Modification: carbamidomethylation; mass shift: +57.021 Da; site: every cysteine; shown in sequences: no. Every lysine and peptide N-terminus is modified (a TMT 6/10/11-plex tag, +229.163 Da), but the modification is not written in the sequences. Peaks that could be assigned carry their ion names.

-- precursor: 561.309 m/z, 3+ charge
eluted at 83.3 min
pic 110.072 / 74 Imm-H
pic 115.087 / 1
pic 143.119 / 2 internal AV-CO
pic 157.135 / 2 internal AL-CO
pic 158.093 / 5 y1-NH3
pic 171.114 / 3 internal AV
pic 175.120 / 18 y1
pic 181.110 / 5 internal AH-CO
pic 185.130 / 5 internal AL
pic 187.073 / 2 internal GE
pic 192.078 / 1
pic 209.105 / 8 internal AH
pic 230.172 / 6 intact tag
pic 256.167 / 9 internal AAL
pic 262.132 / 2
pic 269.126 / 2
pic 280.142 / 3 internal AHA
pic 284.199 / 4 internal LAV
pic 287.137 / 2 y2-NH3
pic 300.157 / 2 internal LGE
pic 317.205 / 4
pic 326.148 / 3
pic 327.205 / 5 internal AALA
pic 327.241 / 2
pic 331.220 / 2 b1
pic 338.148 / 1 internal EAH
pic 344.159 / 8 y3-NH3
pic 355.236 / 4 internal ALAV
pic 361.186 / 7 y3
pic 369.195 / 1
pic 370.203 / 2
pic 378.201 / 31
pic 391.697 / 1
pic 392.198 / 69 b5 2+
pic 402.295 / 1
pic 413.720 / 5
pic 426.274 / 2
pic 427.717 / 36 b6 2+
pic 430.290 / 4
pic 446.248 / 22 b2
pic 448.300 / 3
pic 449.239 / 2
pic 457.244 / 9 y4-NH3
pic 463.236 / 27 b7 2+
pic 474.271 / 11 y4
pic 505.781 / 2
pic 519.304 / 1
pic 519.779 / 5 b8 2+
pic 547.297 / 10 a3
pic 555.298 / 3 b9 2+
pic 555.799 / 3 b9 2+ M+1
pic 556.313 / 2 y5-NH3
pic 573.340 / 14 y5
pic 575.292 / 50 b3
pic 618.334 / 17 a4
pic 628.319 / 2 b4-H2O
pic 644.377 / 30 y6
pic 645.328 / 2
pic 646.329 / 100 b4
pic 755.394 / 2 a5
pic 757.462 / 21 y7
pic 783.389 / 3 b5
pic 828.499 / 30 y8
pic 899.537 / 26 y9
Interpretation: TDEAHAALAVLGER, confident
PTMs: only the fixed ones; Theoretical neutral mass: 1680.8998 Da; Matched intensity: 90%; Species: Desulfitobacterium hafniense; Observed mass: 1680.905 Da

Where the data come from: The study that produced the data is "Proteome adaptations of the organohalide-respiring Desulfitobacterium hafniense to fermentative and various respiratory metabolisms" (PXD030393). Sample from Desulfitobacterium hafniense DCB-2. Recorded for this sample: strain: DCB-2; material: cells; extract: OFF-Gel peptide fraction; fraction: 02. The proteins underwent trypsin digestion. MS/MS on Orbitrap Fusion Lumos, fragmentation by HCD.